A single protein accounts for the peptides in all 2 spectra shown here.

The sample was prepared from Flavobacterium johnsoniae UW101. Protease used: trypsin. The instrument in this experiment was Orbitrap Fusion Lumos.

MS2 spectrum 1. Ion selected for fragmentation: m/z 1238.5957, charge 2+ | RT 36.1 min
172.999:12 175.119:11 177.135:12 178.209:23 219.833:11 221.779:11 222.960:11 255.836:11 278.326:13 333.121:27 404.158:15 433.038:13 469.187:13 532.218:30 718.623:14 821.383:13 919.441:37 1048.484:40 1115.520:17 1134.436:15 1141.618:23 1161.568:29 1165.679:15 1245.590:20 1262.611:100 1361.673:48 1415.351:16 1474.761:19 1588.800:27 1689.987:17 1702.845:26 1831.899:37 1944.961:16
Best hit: NAM(ox)AQIENNLVTIENQKENMR
Probability correct: 0.99
Peaks accounted for:
  175.12 y1
  333.12 b3
  404.16 b4
  532.22 b5
  919.44 y7
  1048.48 y8
  1115.52 b10
  1161.57 y9
  1245.59 y10-NH3
  1262.61 y10
  1361.67 y11
  1474.76 y12
  1588.80 y13
  1702.85 y14
  1831.90 y15
  1944.96 y16

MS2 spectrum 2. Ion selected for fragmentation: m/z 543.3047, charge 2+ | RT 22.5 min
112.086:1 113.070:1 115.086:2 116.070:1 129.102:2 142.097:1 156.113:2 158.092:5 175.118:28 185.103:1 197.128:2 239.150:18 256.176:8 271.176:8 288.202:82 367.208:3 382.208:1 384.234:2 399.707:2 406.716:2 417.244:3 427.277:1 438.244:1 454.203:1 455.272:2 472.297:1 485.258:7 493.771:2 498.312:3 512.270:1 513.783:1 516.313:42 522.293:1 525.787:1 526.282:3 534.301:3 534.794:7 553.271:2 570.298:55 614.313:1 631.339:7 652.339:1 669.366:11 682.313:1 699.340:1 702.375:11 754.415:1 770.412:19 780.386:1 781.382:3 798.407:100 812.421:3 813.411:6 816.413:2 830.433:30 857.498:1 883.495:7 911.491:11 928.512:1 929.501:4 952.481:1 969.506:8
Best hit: VRQADVEIR
Probability correct: 0.99
Peaks accounted for:
  112.09 imm(R-NH3)
  158.09 y1-NH3
  175.12 y1
  239.15 b2-NH3
  256.18 b2
  271.18 y2-NH3
  288.20 y2
  367.21 b3-NH3
  384.23 b3
  399.71 b7 2+
  406.72 y7-H2O 2+
  417.24 y3
  427.28 a4
  438.24 b4-NH3
  455.27 b4
  485.26 y8-NH3 2+
  493.77 y8 2+
  516.31 y4
  534.30 prec-H2O 2+
  534.79 prec-NH3 2+
  553.27 b5-NH3
  570.30 b5
  614.31 y5-NH3
  631.34 y5
  652.34 b6-NH3
  669.37 b6
  702.38 y6
  770.41 a7
  781.38 b7-NH3
  798.41 b7
  812.42 y7-H2O
  813.41 y7-NH3
  830.43 y7
  883.50 a8
  911.49 b8
  969.51 y8-NH3

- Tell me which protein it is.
  Outer membrane efflux protein (Fjoh_1266, A5FKH5).

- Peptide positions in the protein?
  VRQADVEIR (334-342), NAMAQIENNLVTIENQKENMR (361-381).

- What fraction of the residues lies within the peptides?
  Out of 444 residues, 30; that is 7%.